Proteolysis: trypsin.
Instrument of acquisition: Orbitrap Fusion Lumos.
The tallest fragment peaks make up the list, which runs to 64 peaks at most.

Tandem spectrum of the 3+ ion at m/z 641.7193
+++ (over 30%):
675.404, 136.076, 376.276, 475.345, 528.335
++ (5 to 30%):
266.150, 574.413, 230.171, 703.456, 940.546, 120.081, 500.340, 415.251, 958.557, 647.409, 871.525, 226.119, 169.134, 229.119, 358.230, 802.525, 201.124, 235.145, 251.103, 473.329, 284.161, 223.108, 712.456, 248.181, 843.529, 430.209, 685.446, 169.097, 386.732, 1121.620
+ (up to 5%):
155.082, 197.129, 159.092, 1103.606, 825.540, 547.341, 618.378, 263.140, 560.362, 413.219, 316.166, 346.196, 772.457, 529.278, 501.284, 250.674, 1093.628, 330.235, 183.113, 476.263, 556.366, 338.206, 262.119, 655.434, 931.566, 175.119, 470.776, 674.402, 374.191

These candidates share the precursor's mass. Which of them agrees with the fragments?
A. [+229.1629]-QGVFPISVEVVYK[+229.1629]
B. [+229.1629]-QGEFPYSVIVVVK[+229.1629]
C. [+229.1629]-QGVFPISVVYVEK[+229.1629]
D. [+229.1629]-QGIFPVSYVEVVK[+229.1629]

Answer: D

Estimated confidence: 0.99
Labelled peaks:
immonium F 120.08
immonium Y 136.08
internal-PV-CO 169.13
internal-PV 197.13
internal-VE-CO 201.12
internal-SY-CO 223.11
internal-VE 229.12
intact tag 230.17
internal-YV-CO 235.15
internal-SY 251.10
internal-YV 263.14
internal-PVS-H2O 266.15
internal-PVS 284.16
a(1) 330.24
b(1) 358.23
y(1) 376.28
b(2) 415.25
y(2) 475.35
a(3) 500.34
b(3) 528.34
y(3) 574.41
a(4) 647.41
b(4) 675.40
y(4)-H2O 685.45
y(4) 703.46
b(5) 772.46
y(5) 802.53
a(6) 843.53
b(6) 871.53
b(7)-H2O 940.55
b(7) 958.56
a(8) 1093.63
b(8)-H2O 1103.61
b(8) 1121.62